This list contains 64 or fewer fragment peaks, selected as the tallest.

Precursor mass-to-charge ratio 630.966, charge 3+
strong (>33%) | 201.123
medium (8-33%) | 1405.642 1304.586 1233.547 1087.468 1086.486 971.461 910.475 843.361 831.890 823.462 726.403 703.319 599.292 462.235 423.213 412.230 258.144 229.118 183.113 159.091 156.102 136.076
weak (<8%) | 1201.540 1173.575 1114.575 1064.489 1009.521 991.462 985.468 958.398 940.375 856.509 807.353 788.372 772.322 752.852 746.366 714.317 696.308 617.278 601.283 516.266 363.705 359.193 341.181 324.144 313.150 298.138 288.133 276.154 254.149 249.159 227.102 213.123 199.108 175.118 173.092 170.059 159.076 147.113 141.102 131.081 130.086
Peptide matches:
1. DISAVTAFDKEDHWEK | confident, 99%
Modifications: none; Formula: C84H123N21O29; Theoretical neutral mass: 1889.8796 Da; Cleavages seen: 14 of 15; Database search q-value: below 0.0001; Protein: Large ribosomal subunit protein mL46 (MEDL_8385, A0A8S3QBV8); Organism: Mytilus edulis; Precursor neutral mass: 1889.876 Da
Marked peaks:
| m/z | ion |
|---|---|
| 201.123 | a2 |
| 831.890 | y14^2 |
| 1233.547 | y9 |
| 599.292 | y4 |
| 1086.486 | y8 |
| 843.361 | y6 |
| 229.118 | b2 |
| 1304.586 | y10 |
| 258.144 | y2-18 |
| 1405.642 | y11 |
| 703.319 | y11^2 |
| 971.461 | y7 |
| 159.091 | imm. W |
| 462.235 | y3 |
| 752.852 | y12^2 |
| 298.138 | b3-18 |
| 147.113 | y1 |
| 159.076 | internal SA |
| 617.278 | y9^2 |
| 130.086 | y1-17 |
| 276.154 | y2 |
| 359.193 | internal SAVT |
| 131.081 | internal SA-28 |
| 714.317 | y5 |
| 173.092 | internal TA |
| 696.308 | y5-18 |
| 788.372 | y13^2 |
| 324.144 | internal HW |

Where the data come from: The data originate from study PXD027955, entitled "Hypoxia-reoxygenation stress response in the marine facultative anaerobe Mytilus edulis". The sample was prepared from Mytilus edulis. Sample conditions: material: digestive gland mitochondria; extract: phosphoprotein enrichment; treatment: hypoxia-reoxygenation (10 min anoxia, 15 min reoxygenation). The protein sample was treated with trypsin for digestion. Acquired on Q Exactive.